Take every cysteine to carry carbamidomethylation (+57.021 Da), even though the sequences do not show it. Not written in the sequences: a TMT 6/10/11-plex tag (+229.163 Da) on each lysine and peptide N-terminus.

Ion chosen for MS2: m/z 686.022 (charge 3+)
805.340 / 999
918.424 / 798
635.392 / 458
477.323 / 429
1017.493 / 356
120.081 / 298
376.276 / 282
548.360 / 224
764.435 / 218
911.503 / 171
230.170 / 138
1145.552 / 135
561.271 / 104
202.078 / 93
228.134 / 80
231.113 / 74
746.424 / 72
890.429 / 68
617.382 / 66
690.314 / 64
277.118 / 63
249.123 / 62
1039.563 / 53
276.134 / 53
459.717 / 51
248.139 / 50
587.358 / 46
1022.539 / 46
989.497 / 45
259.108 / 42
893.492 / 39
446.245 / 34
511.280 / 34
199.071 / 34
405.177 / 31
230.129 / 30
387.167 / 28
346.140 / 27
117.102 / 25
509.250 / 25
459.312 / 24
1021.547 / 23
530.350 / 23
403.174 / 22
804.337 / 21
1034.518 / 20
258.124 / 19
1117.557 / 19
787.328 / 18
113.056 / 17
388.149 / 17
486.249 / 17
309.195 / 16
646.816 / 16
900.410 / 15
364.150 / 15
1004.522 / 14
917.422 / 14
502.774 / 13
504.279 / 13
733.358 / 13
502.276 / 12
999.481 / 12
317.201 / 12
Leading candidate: SEDEDLVQFESATK (99%)
Mods: only the fixed ones; Theoretical neutral mass: 2055.0414 Da; Explained intensity: 90%; Precursor neutral mass: 2055.044 Da
Fragment matches:
120.081,F immonium
228.134,internal VQ
230.170,cleaved tag
248.139,internal QF-CO
249.123,internal FE-CO
259.108,internal FE-H2O
276.134,internal QF
277.118,internal FE
309.195,y4-H2O²⁺
317.201,b1
346.140,internal FES-H2O
364.150,internal FES
376.276,y1
387.167,internal QFE-H2O
405.177,internal QFE
446.245,b2
459.312,y2-H2O
477.323,y2
511.280,y7-H2O²⁺
530.350,y3-H2O
548.360,y3
561.271,b3
617.382,y4-H2O
635.392,y4
690.314,b4
746.424,y5-H2O
764.435,y5
787.328,b5-H2O
805.340,b5
890.429,a6
893.492,y6-H2O
900.410,b6-H2O
911.503,y6
918.424,b6
989.497,a7
999.481,b7-H2O
1017.493,b7
1021.547,y7-H2O
1022.539,y7-NH3
1039.563,y7
1117.557,a8
1145.552,b8

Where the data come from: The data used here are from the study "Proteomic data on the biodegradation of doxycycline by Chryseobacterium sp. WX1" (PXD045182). The sample under study is from Chryseobacterium sp. P567. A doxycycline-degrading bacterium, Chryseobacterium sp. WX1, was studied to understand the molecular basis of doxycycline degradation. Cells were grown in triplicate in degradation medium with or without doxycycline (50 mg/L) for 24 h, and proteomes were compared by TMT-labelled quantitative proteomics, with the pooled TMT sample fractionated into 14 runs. Sample details: strain: WX1; material: cells; time: 24 h; medium: doxycycline degradation medium. Digestion protease: trypsin. Acquisition details: instrument Orbitrap Exploris 480, fragmentation HCD.